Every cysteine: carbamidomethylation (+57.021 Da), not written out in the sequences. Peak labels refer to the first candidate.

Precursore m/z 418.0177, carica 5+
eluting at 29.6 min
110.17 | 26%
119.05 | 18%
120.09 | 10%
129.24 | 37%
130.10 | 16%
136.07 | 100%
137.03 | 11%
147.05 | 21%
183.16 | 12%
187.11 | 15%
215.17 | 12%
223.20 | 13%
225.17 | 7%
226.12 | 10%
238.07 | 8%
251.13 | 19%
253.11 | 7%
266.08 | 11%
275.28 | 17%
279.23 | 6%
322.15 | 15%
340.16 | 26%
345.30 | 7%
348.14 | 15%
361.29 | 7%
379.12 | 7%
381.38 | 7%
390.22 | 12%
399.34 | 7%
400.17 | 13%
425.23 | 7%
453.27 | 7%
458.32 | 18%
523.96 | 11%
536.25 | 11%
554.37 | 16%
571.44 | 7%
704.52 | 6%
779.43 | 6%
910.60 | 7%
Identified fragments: 147.05 y1 +K; 275.28 y2 +K; 390.22 y3 +D; 523.96 y8 2+; 251.13 b2 +YS; 129.24 y1-H2O; 536.25 y4-NH3; 779.43 y6-NH3; 571.44 y9-H2O 2+; 348.14 b3-H2O; 223.20 a2; 110.17 H immonium; 136.07 Y immonium
What it could be:
#1 YSDHITIPIHIQDYDKK (prob. 0.90)
Elemental formula: C95H144N24O29 | Theoretical neutral mass: 2085.0531 Da | Matched intensity: 50% | Cleavages seen: 5 of 16 | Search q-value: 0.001 | Protein: Chaperone protein HtpG (htpG, P57555) | Observed mass: 2085.052 Da | Residues the ladder does not order: Y1-S2, D3-I9, H10-Y14

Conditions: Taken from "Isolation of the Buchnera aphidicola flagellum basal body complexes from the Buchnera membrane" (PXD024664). Sample organism: Buchnera aphidicola str. APS (Acyrthosiphon pisum). Conditions of this sample: strain: APS (symbiont of Acyrthosiphon pisum); material: Buchnera cells isolated from pea aphids; host: Acyrthosiphon pisum line LSR1, 4th instar. Proteins were proteolysed with trypsin. The instrument used was Orbitrap Fusion. Fragment tolerance: 0.5 m/z.